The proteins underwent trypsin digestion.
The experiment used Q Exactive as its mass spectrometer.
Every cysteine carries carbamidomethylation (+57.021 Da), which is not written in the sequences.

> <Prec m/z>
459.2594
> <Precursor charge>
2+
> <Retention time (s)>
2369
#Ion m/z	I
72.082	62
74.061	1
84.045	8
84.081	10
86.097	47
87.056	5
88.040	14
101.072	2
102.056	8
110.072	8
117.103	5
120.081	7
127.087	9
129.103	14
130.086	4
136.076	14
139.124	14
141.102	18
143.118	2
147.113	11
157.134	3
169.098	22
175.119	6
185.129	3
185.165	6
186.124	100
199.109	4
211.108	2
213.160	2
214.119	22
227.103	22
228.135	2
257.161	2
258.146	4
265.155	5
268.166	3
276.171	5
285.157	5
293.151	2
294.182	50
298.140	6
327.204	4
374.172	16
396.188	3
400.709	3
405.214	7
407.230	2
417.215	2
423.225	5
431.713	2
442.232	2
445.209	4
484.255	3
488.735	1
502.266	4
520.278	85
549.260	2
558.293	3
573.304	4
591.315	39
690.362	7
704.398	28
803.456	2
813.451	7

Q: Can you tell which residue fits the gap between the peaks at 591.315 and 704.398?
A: The step is 113.083; leucine or isoleucine (L/I) has residue mass 113.084 and matches it.

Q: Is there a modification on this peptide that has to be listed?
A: Negative.

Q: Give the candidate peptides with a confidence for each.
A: NVIAPEFK (prob. 0.99)

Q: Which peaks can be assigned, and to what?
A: immonium V = 72.082 | immonium E-18 = 84.045 | immonium K-17 = 84.081 | immonium L/I = 86.097 | a1 = 87.056 | immonium E = 102.056 | immonium F = 120.081 | y1-18 = 129.103 | y1-17 = 130.086 | int AP-28 = 141.102 | y1 = 147.113 | int IA-28 = 157.134 | int AP = 169.098 | int IA = 185.129 | int VI-28 = 185.165 | a2 = 186.124 | int PE-28 = 199.109 | int VI = 213.160 | b2 = 214.119 | int PE = 227.103 | y2-18 = 276.171 | y2 = 294.182 | int APE = 298.140 | b3 = 327.204 | int PEF = 374.172 | y3-18 = 405.214 | y3 = 423.225 | int APEF = 445.209 | y4-18 = 502.266 | y4 = 520.278 | y5-18 = 573.304 | y5 = 591.315 | y6 = 704.398

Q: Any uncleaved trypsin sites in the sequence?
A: No.

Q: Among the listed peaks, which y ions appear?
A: y1, y2, y3, y4, y5 and y6.

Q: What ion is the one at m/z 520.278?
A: m/z 520.278: y4, the last 4 residues (PEFK), charge 1+.